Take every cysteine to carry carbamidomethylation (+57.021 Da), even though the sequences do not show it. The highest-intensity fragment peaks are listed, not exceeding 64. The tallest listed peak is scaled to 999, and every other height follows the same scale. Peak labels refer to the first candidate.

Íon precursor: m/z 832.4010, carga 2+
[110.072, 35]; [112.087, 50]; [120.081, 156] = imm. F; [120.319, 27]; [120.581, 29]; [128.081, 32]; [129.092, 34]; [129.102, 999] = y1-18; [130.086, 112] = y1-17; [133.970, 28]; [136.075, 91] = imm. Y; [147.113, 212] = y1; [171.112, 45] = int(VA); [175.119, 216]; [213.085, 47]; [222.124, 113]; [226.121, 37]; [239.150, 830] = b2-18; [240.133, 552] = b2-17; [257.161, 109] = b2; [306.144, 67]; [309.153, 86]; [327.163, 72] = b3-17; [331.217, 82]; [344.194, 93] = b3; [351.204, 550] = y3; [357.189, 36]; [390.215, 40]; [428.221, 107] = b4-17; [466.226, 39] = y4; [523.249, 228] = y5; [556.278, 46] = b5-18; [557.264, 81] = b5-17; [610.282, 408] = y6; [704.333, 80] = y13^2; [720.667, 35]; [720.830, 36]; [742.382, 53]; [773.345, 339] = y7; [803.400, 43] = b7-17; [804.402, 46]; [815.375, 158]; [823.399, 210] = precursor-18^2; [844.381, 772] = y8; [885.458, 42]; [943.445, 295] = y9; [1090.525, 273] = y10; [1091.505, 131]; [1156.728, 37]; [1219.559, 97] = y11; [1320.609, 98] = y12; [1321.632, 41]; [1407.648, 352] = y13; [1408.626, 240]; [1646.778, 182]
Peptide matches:
* QKSTEFVAYSGDGFK | 99%
Molecular formula: C75H110N18O25; Monoisotopic mass: 1662.7890 Da; Precursor error: -0.9 ppm; Intensity explained: 79%; Bond coverage: 12 of 14; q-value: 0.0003; Protein match: 23 kDa subunit of oxygen evolving system of photosystem II (LOC100827919, I1H3Y8)

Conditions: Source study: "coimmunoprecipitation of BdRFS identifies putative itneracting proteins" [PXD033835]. The sample analysed here came from Brachypodium distachyon. Conditions of this sample: material: leaf; health: healthy; extract: co-immunoprecipitation eluate, in-gel trypsin digest. Peptides were produced with trypsin as the protease. Analysis was carried out on Q Exactive HF. The software merged each recognised isotope cluster into one peak at charge 1.